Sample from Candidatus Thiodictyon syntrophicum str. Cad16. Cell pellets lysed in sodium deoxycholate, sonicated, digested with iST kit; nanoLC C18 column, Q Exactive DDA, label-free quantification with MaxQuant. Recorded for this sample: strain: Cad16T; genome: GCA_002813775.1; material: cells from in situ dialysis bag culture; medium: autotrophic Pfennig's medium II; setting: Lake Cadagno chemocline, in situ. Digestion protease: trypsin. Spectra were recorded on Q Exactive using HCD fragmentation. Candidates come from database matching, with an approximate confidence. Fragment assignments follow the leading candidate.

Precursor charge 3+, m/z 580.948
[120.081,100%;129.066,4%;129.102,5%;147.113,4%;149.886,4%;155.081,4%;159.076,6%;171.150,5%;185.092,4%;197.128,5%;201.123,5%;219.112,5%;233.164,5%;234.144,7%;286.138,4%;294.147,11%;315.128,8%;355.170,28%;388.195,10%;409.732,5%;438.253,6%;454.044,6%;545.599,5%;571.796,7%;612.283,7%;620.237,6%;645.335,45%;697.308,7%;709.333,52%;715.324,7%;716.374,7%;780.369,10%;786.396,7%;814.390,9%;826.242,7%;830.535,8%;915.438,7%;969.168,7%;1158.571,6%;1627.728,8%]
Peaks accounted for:
y(1) +K	147.113
y(2) +M[Oxidation]	294.147
y(5) +NGF	612.283
y(6) +P	709.333
y(6) 2+	355.170
y(7) +A	780.369
b(2) +AG	129.066
b(4) +AD	315.128
b(8)	715.324
b(9) +V	814.390
y(1)-H2O	129.102
y(6)-CH4SO	645.335
y(7)-CH4SO	716.374
b(8)-H2O	697.308
a(9)	786.396
internal-TG	159.076
internal-FA	219.112
internal-GEV	286.138
immonium F	120.081
Leading candidate: AGADITGEVFAPNGFM[Oxidation]K
P(correct): 0.99
Formula: C77H117N19O25S
Calculated mass: 1739.8189 Da
Bond coverage: 9 of 16
Protein match: Sulfide:quinone reductase (THSYN_32215, A0A2K8UJ33)
Species: Candidatus Thiodictyon
Measured neutral mass: 1739.822 Da
Stretches of unproven order: A1-G2, A3-D4, I5-E8, N13-F15